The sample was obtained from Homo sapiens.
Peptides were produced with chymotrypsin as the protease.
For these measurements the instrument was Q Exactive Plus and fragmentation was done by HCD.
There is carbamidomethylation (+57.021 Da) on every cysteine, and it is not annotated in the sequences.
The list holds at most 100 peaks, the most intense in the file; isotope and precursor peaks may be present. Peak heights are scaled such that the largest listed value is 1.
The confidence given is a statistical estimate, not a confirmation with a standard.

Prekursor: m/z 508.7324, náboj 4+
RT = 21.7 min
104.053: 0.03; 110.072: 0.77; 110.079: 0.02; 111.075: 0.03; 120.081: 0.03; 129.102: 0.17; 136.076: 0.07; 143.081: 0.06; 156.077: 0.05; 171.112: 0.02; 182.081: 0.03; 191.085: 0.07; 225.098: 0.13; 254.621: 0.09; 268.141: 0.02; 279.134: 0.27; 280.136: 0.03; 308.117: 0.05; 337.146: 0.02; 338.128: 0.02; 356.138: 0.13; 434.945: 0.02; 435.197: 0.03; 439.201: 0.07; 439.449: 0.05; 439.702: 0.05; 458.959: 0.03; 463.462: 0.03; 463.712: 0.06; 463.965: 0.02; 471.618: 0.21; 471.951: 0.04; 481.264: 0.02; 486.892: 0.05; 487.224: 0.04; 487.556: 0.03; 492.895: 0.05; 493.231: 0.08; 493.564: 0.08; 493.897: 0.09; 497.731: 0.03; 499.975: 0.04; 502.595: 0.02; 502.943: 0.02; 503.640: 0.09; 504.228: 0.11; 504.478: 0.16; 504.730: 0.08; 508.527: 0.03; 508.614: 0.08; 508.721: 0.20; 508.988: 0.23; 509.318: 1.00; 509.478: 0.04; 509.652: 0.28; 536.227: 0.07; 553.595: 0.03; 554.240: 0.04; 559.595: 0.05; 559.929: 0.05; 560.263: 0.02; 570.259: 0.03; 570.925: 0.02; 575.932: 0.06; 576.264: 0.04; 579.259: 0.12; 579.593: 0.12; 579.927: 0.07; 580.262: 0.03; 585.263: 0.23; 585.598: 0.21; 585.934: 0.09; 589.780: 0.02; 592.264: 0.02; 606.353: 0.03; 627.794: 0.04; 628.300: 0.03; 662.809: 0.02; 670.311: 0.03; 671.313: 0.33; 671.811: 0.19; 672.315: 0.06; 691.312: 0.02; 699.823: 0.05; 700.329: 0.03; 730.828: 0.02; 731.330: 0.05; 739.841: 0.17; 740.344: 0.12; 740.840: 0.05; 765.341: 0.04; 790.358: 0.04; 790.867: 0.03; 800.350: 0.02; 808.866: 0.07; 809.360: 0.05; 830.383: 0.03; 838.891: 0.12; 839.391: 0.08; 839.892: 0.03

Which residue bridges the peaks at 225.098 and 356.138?
The gap amounts to 131.040; the matching residue is methionine (M) at residue mass 131.040.

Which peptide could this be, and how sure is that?
HSMPTHSSPRSRDYNPY
P(correct): 99%

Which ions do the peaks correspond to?
104.053 -> Imm-M, 110.072 -> Imm-H, 111.075 -> Imm-H iso1, 136.076 -> Imm-Y, 182.081 -> y1, 225.098 -> b2, 279.134 -> y2, 280.136 -> y2 iso1, 337.146 -> b6-H2O++, 338.128 -> b3-H2O, 356.138 -> b3, 435.197 -> internal RDY, 492.895 -> b13+++, 493.231 -> b13+++ iso1, 493.564 -> b13+++ iso2, 493.897 -> b13+++ iso3, 504.228 -> precursor-H2O++++, 504.478 -> precursor-NH3++++, 504.730 -> precursor-NH3++++ iso1, 536.227 -> b5-H2O, 554.240 -> b5, 559.595 -> y14+++, 559.929 -> y14+++ iso1, 560.263 -> y14+++ iso2, 585.263 -> b15+++, 585.598 -> b15+++ iso1, 585.934 -> b15+++ iso2, 627.794 -> y10++, 628.300 -> y10++ iso1, 662.809 -> y11-NH3++, 671.313 -> y11++, 671.811 -> y11++ iso1, 672.315 -> y11++ iso2, 730.828 -> y12-H2O++, 731.330 -> y12-NH3++, 739.841 -> y12++, 740.344 -> y12++ iso1, 740.840 -> y12++ iso2, 790.358 -> y13++, 830.383 -> y14-NH3++, 838.891 -> y14++, 839.391 -> y14++ iso1, 839.892 -> y14++ iso2

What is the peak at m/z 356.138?
m/z 356.138: b3, the first 3 residues (HSM), charge 1+.

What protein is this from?
CLIP-associating protein 2 (CLASP2, O75122), residues 1006 to 1022.

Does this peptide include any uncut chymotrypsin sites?
1 in total, after Y14.

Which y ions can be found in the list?
y1, y2, y10, y11, y12, y13 and y14.